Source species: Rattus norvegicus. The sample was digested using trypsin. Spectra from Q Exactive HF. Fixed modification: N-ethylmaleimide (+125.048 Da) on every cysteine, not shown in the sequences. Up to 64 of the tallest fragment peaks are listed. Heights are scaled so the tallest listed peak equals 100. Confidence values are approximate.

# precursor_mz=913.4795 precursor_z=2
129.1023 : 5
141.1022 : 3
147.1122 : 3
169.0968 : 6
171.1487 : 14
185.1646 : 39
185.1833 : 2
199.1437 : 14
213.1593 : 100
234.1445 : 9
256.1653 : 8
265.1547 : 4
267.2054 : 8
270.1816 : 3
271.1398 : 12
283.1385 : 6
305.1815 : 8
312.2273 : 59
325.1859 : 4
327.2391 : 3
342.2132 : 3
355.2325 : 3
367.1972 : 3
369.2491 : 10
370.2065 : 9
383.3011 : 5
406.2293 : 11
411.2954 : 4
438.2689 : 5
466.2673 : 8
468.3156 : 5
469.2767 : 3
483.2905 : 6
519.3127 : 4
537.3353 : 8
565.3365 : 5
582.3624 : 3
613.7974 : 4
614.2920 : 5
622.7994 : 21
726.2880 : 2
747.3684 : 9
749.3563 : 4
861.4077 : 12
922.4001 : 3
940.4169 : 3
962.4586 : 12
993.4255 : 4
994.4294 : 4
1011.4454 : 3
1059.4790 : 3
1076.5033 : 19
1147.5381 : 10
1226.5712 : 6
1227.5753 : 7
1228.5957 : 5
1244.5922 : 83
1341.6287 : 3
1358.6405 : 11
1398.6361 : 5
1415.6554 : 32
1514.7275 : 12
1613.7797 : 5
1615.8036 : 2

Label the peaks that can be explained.
147.1122 y1 +K, 234.1445 y2 +S, 305.1815 y3 +A, 406.2293 y4 +T, 519.3127 y5 +L, 747.3684 y6 +C, 861.4077 y7 +N, 962.4586 y8 +T, 1076.5033 y9 +N, 1147.5381 y10 +A, 1244.5922 y11 +P, 622.7994 y11^2, 1358.6405 y12 +N, 1415.6554 y13 +G, 1514.7275 y14 +V, 1613.7797 y15 +V, 213.1593 b2 +VI, 312.2273 b3 +V, 411.2954 b4 +V, 468.3156 b5 +G, 582.3624 b6 +N, 129.1023 y1-18, 1059.4790 y9-17, 1226.5712 y11-18, 1227.5753 y11-17, 613.7974 y11-18^2, 614.2920 y11-17^2, 1398.6361 y13-17, 749.3563 y14-17^2, 565.3365 b6-17, 185.1646 a2, 383.3011 a4, 141.1022 internal-PA-28, 169.0968 internal-PA, 171.1487 internal-VV-28, 199.1437 internal-VV, 256.1653 internal-VVG, 271.1398 internal-VGN, 283.1385 internal-NPA, 369.2491 internal-IVVG, 370.2065 internal-VVGN, 726.2880 internal-PANTNC

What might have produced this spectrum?
VIVVGNPANTNCLTASK 99%

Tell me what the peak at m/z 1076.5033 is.
The ion y9 accounts for m/z 1076.5033: the last 9 residues (NTNCLTASK), charge 1+.

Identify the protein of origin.
Malate dehydrogenase, cytoplasmic (Mdh1, O88989), residues 126 to 142.